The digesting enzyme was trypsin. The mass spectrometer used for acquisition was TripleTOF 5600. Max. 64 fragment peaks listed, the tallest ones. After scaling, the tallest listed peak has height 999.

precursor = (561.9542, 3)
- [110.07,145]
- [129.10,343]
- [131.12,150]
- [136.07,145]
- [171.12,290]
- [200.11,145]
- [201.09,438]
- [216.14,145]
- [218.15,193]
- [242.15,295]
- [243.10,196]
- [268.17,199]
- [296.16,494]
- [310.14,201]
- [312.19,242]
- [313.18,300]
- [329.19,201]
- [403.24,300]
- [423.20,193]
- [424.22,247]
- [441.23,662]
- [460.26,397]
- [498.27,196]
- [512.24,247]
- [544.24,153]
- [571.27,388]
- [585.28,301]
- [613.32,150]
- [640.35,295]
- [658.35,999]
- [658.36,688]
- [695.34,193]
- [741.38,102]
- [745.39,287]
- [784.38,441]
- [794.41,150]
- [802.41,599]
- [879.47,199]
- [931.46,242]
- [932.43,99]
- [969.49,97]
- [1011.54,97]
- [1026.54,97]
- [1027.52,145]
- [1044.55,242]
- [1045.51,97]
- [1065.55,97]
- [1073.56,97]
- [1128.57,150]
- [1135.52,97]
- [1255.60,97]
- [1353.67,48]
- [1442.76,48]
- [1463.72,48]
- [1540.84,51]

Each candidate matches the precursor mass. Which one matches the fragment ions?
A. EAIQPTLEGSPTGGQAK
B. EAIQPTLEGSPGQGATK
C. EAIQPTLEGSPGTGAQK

Choice A, EAIQPTLEGSPTGGQAK. The b and y ions that match come to 9 for A, 6 for B and 7 for C.

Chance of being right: 99%
Assigned peaks:
- y2, 218.15
- y4, 403.24
- y5, 460.26
- y7, 658.35
- y8, 745.39
- y9, 802.41
- y10, 931.46
- y11, 1044.55
- b2, 201.09
- y1-H2O, 129.10
- y3-NH3, 329.19
- y7-H2O, 640.35
- y9-H2O, 784.38
- y11-H2O, 1026.54
- y11-NH3, 1027.52
- y12-NH3, 1128.57
- y14-NH3, 1353.67
- b3-H2O, 296.16
- b4-H2O, 424.22
- int. IQ, 242.15